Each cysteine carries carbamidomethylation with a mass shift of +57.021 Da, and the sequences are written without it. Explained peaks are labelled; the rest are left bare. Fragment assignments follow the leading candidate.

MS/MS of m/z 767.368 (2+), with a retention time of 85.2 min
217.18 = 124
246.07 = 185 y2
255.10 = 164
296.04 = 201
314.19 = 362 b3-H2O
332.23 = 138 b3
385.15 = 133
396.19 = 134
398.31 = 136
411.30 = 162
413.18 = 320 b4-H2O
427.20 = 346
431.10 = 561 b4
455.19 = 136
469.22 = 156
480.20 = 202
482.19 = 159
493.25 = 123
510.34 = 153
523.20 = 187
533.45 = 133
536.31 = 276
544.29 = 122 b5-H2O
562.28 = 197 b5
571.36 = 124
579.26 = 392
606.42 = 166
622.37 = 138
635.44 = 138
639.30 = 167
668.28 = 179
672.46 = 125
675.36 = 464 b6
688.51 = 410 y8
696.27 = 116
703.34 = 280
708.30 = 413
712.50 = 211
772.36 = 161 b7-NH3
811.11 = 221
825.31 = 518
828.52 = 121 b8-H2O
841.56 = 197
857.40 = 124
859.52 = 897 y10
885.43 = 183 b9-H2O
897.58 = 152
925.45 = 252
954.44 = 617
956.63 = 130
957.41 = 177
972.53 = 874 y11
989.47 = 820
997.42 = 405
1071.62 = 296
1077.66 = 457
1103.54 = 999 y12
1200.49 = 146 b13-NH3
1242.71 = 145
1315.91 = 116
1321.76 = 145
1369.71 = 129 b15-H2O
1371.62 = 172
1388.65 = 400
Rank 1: DDTVMLNGGGDAAAVK - probable
Modifications: none
Molecular formula: C62H104N18O25S
Theoretical neutral mass: 1532.7141 Da
Backbone bonds with an ion: 6 of 15
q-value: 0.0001
Protein: Chaperonin HSP60, mitochondrial (CGC20_28895, A0A3Q8IVZ2)
Protein positions: 338-353
Taxon: Leishmania donovani
Observed mass: 1532.721 Da

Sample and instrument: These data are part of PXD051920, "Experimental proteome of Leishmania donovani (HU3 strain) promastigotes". Sampled organism(s): Leishmania donovani. Deep proteome profiling of Leishmania donovani HU3 promastigotes used for proteogenomic re-annotation of the genome, including new protein-coding genes, N-terminal extensions and post-translational modifications. A single cultured sample was digested by different procedures (S-Trap or in-gel, trypsin or chymotrypsin) and analysed by LC-MS/MS; there are no experimental groups. Recorded for this sample: strain: HU3; material: promastigote cells; time: mid-logarithmic growth phase; medium: RPMI with 10% fetal bovine serum and hemin. The proteins had been digested by trypsin. MS used: LTQ Orbitrap Velos. MS2 resolution: low (0.5 m/z tolerance).